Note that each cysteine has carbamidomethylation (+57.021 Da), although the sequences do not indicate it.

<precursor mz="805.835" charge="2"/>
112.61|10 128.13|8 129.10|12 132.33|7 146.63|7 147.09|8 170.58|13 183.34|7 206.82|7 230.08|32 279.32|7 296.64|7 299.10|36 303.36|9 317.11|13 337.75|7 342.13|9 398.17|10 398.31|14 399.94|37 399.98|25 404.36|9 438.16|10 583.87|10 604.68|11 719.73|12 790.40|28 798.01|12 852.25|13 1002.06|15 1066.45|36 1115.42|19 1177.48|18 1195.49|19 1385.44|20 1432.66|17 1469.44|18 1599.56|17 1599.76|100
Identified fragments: {"y10": 1066.45, "y11": 1195.49, "b2": 230.08, "b3": 317.11, "y1-18": 129.10, "y11-18": 1177.48, "b3-18": 299.10, "b4-18": 398.17}
Interpretation: NDSVEGEDATTEESK
Match confidence: 90%
Modified residues: none | Molecular formula: C62H99N17O33 | Monoisotopic mass: 1609.6591 Da | Share of listed intensity explained: 26% | Protein: Lupus la ribonucleoprotein, putative (C4QIH2) | Species: Schistosoma mansoni | Order taken from the database: N1-D2, G6-K15

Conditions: The sample analysed here came from Schistosoma mansoni. Conditions of this sample: material: esophageal fragment of adult worm; time: adult, 45 days after mouse infection. Digest: trypsin. Instrument for these spectra: Q Exactive HF.